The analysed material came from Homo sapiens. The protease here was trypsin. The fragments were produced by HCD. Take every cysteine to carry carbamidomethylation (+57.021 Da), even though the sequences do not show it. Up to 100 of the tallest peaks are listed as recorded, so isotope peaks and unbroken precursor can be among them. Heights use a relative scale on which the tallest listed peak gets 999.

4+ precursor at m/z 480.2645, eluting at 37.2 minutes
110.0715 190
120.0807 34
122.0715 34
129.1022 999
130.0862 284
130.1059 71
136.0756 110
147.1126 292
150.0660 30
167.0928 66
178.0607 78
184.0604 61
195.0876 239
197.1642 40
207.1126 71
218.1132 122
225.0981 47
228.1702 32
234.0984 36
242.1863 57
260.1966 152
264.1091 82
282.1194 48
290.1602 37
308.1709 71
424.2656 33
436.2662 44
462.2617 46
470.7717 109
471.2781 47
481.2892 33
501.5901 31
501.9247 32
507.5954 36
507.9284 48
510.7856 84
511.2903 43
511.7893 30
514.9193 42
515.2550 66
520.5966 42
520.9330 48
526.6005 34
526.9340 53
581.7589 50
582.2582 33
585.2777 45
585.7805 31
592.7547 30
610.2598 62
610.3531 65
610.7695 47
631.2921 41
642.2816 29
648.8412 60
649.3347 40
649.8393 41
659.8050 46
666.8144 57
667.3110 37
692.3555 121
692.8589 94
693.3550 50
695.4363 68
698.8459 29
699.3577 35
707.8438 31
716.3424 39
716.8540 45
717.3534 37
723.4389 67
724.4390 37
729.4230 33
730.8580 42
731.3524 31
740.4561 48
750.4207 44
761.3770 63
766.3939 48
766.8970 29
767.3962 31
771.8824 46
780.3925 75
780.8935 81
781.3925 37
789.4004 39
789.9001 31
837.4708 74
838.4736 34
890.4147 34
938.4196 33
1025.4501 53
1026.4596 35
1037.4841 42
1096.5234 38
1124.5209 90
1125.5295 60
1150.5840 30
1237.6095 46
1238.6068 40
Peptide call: VKIGHSFENRPMYVLK
Reliability: 99%
Precursor error: -0.3 ppm
Backbone bonds with an ion: 10 of 15
Measured neutral mass: 1917.029 Da
Residues the ladder does not order: V1-K2, F7-E8, N9-R10, P11-Y13
Explained peaks: 110.0715 immonium H | 120.0807 immonium F | 129.1022 y1-H2O | 130.0862 y1-NH3 | 130.1059 y1-H2O M+1 | 136.0756 immonium Y | 147.1126 y1 | 228.1702 b2 | 242.1863 y2-H2O | 260.1966 y2 | 264.1091 int(GHS-H2O) | 282.1194 int(GHS) | 308.1709 int(IGH) | 436.2662 int(KIGH) | 507.5954 y12³⁺ | 507.9284 y12³⁺ M+1 | 510.7856 y8²⁺ | 511.2903 y8²⁺ M+1 | 511.7893 y8²⁺ M+2 | 520.5966 b13³⁺ | 520.9330 b13³⁺ M+1 | 526.6005 y13³⁺ | 526.9340 y13³⁺ M+1 | 648.8412 y10²⁺ | 692.3555 y11²⁺ | 692.8589 y11²⁺ M+1 | 693.3550 y11²⁺ M+2 | 750.4207 y6 | 771.8824 b13-NH3²⁺ | 780.3925 b13²⁺ | 780.8935 b13²⁺ M+1 | 781.3925 b13²⁺ M+2 | 789.4004 y13²⁺ | 789.9001 y13²⁺ M+1